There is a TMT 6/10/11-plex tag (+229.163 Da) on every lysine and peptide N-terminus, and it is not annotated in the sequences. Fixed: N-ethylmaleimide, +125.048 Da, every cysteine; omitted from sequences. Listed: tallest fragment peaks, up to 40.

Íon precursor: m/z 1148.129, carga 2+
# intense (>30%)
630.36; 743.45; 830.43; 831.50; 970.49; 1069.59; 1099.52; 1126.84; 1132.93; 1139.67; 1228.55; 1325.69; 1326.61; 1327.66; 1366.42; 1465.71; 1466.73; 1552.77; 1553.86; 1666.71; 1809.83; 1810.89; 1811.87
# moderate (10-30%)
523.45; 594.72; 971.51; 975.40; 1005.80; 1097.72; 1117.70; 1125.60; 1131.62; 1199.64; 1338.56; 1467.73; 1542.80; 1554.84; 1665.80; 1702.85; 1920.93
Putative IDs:
- ATCISPGLVETQFAFK | near certain
Mods: only the fixed ones
Elemental formula: C100[13C]8H169N21[15N]2O29S
Backbone bonds with an ion: 7 of 15
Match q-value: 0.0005
Protein match: Dehydrogenase/reductase SDR family member 11 (Dhrs11, Q3U0B3)
Residues: 193-208
Residues whose order the peaks leave open: A1-C3, P6-L8, T11-A14, F15-K16
Annotated peaks: 1465.71 (y(11)), 630.36 (b(3)), 830.43 (b(5)), 970.49 (y(6)), 1553.86 (y(12) isotope), 831.50 (b(5) isotope), 1552.77 (y(12)), 1325.69 (b(10)), 1099.52 (y(7)), 743.45 (b(4)), 971.51 (y(6) isotope), 523.45 (y(2)), 1097.72 (b(8)), 1665.80 (y(13))

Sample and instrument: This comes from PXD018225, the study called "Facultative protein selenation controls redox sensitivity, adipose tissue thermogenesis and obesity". Organism(s): Mus musculus. Enzymatic digestion was performed using trypsin. Instrument and fragmentation method: LTQ Orbitrap Velos, CID. Fragments were measured at unit resolution, so match them within 0.5 m/z.